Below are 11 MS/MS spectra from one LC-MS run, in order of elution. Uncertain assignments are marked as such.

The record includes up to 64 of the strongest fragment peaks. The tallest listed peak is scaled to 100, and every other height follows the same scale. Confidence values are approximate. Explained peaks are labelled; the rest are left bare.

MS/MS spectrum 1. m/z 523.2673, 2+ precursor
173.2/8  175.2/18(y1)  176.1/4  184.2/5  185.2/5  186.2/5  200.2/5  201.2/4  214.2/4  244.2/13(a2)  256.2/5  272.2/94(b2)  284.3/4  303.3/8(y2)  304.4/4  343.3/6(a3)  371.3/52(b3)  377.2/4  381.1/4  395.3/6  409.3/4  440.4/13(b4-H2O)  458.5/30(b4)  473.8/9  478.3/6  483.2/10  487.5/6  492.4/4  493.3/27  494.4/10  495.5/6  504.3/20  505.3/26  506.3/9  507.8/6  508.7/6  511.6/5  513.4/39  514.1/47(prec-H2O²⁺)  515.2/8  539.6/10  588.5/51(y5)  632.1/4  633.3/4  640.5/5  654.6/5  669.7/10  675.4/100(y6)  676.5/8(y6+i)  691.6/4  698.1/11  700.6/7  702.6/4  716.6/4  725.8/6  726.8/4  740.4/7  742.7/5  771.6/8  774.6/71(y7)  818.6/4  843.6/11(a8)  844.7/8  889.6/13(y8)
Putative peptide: (+57.02)-VDVSPTSQR
Certainty: leaning
Other candidates: VD(+57.02)VSPTSQR [doubtful]
The site of the modification is ambiguous.

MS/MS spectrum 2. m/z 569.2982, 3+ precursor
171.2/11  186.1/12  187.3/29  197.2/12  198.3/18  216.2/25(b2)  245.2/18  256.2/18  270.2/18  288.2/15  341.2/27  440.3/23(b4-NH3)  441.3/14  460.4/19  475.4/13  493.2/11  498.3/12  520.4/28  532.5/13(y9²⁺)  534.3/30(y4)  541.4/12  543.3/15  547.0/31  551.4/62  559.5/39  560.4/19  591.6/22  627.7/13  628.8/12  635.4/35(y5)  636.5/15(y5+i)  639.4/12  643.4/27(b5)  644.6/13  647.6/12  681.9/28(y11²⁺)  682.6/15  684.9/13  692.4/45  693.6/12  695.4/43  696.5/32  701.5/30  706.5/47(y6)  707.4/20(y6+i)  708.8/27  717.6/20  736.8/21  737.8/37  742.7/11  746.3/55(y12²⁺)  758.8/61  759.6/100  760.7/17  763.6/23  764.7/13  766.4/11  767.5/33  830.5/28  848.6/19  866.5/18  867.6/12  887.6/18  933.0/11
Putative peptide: SKQLE(+57.02)DELATMQKK
Certainty: doubtful
Other candidates: SKQLEDELATMQK(+57.02)K [doubtful]; SKQLEDE(+57.02)LATMQKK [doubtful]; SKQLED(+57.02)ELATMQKK [doubtful]
The site of the modification is ambiguous.

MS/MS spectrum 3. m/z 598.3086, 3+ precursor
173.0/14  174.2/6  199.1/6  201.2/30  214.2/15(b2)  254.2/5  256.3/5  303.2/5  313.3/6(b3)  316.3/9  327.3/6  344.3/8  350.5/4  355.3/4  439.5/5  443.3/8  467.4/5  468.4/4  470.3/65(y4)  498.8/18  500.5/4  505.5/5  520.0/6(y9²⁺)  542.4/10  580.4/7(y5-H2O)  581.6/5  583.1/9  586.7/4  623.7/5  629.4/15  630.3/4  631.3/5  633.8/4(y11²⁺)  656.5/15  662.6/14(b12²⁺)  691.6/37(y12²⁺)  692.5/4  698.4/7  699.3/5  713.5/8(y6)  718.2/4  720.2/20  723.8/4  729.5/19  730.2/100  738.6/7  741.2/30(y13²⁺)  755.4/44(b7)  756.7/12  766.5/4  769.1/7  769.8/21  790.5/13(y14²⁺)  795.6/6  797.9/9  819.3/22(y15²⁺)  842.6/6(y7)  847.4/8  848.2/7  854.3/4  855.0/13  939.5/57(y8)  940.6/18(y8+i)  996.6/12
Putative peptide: (+57.02)-VGVVDEVVPEDQVHSK
Certainty: leaning

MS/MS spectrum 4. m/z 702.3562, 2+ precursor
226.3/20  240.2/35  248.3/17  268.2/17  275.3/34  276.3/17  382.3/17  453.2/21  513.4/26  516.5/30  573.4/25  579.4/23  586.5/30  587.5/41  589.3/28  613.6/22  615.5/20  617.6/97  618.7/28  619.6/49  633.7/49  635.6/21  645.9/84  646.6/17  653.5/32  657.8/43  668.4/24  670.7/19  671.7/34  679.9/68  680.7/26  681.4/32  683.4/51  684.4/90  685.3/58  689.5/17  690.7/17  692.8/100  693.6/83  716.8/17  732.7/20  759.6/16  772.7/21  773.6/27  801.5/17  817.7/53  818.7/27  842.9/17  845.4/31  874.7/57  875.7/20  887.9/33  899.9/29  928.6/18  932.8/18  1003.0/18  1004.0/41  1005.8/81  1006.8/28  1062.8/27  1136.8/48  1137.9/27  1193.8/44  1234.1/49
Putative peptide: not identified

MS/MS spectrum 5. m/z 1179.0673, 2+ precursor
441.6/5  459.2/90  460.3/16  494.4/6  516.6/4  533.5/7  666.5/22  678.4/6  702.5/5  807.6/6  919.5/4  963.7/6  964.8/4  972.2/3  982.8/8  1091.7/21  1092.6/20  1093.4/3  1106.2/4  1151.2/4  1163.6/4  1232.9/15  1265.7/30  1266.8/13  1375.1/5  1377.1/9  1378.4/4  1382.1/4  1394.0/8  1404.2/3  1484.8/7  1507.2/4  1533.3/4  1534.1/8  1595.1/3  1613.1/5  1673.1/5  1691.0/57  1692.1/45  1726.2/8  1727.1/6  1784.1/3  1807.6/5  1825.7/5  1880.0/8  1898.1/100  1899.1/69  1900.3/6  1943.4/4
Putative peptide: none found

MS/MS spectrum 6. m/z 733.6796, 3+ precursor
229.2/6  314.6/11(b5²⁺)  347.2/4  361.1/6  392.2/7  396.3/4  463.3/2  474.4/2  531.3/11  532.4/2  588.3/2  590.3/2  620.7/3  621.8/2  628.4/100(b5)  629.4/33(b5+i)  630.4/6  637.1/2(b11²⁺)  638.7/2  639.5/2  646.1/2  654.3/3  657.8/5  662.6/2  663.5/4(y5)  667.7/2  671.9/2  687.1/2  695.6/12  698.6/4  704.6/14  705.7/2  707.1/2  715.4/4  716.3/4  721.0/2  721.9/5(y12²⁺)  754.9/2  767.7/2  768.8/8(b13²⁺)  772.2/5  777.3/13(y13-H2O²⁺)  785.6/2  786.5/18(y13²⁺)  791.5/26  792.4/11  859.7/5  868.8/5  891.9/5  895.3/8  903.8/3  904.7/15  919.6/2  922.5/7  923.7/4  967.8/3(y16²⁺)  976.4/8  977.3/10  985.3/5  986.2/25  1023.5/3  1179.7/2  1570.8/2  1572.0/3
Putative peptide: QHQSFQ(+0.98)ALDSEYTQMKTR
Certainty: doubtful
Other candidates: QHQSFQALDSEYTQMKTR with an M+1 precursor [doubtful]
Either deamidation, or the instrument picked a heavier isotope.

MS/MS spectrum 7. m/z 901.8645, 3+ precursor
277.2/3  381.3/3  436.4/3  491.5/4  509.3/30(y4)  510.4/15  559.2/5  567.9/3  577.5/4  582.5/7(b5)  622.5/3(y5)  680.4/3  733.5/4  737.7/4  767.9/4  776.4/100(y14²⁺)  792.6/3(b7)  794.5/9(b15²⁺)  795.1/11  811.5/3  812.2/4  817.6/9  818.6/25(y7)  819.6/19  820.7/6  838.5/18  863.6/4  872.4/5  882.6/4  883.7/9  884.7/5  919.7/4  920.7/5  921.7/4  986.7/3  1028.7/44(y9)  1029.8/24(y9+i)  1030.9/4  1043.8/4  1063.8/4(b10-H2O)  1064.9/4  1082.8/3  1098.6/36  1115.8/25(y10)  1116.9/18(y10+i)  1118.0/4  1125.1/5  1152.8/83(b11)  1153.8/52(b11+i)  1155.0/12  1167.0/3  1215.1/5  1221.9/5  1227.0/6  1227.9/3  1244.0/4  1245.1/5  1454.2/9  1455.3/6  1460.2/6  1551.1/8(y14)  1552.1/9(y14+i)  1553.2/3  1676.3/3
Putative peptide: SKRPIPISTTAPPIQSPLPVIPHQK with an M+1 precursor
Certainty: tentative
Other candidates: SKRPIPISTTAPPIQ(+0.98)SPLPVIPHQK [doubtful]

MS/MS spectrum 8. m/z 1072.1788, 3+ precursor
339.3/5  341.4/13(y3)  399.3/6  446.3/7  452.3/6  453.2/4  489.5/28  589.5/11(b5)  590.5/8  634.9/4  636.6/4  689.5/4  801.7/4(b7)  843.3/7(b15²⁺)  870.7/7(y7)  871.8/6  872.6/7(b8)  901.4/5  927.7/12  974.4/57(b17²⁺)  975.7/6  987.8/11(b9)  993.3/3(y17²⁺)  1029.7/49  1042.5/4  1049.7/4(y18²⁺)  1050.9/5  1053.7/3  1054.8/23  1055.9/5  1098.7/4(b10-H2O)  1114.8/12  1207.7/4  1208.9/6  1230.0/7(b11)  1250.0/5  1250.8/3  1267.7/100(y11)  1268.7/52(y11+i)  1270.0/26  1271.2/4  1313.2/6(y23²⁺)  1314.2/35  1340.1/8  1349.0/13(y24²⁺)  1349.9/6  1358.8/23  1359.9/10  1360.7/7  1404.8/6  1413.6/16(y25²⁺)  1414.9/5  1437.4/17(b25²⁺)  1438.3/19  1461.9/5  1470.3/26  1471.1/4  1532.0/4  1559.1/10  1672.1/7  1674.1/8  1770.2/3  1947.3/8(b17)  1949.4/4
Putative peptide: FKLEAPDADELPRSDFDPGQDTYQHPPK with an M+1 precursor
Certainty: tentative
Other candidates: FKLEAPDADELPRSDFDPGQ(+0.98)DTYQHPPK [doubtful]; FKLEAPDADELPRSDFDPGQDTYQ(+0.98)HPPK [doubtful]

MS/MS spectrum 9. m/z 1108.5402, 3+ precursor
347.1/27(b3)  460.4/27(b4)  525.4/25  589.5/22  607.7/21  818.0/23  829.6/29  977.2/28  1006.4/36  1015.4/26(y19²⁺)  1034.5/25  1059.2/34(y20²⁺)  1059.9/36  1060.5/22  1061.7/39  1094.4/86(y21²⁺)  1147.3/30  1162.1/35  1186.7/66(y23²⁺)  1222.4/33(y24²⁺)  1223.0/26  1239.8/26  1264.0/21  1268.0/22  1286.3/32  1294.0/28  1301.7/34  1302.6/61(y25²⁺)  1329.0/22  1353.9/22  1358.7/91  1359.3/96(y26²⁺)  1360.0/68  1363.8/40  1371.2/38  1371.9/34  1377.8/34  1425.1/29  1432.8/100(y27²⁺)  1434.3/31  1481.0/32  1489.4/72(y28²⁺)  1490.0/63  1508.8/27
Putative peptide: SC(+57.02)VLFNC(+57.02)AALASQIAAEQNLDN(+0.98)DEGLKTAAK
Certainty: doubtful
Other candidates: SC(+57.02)VLFNC(+57.02)AALASQIAAEQN(+0.98)LDNDEGLKTAAK [doubtful]; SC(+57.02)VLFNC(+57.02)AALASQ(+0.98)IAAEQNLDNDEGLKTAAK [doubtful]; SC(+57.02)VLFNC(+57.02)AALASQIAAEQ(+0.98)NLDNDEGLKTAAK [doubtful]
The site of the modification is ambiguous.

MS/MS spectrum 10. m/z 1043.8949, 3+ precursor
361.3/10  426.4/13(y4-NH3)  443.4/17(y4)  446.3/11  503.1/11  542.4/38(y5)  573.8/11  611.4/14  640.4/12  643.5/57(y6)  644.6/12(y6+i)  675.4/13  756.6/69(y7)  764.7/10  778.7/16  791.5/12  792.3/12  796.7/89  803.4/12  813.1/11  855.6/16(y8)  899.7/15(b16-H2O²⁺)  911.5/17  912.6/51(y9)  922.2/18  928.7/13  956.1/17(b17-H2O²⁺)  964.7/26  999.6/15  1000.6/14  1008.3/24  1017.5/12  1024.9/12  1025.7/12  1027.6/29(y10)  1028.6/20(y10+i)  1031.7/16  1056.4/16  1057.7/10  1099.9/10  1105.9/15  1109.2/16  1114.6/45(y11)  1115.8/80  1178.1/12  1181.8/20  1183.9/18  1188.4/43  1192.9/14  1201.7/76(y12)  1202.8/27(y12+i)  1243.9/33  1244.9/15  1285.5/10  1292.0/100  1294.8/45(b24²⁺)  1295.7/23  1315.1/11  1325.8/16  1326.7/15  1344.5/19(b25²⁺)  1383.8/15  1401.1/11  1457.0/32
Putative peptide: K(+58.01)YRIPADVDPLTITSSLSSDGVLTVNGPR
Certainty: doubtful

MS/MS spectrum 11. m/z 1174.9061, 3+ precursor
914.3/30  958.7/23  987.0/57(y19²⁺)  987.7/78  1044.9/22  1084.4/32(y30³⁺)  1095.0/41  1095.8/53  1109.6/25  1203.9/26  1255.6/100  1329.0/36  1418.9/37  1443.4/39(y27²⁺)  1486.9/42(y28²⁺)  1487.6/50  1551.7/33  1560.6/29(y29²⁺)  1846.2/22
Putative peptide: ALSMFSDDFGSFMLPHSEPLAFPARPGGQGNIK with an M+1 precursor
Certainty: doubtful
Other candidates: ALSMFSDDFGSFMLPHSEPLAFPARPGGQGN(+0.98)IK [doubtful]; ALSMFSDDFGSFMLPHSEPLAFPARPGGQ(+0.98)GNIK [doubtful]

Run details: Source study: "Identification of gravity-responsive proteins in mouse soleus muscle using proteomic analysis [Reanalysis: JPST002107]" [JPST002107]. Species: Mus musculus. Proteomic study of mouse soleus muscle under altered gravity (spaceflight, hypergravity and hindlimb unloading) to find gravity-responsive proteins linked to muscle and bone loss. Muscles from male C57BL/6J mice were analysed against matched controls, and soluble and insoluble protein fractions appear to have been measured separately. Proteins were cut into peptides with trypsin. These are CID spectra acquired on LTQ Orbitrap Elite. The fragment scans are low resolution (about ±0.5 m/z).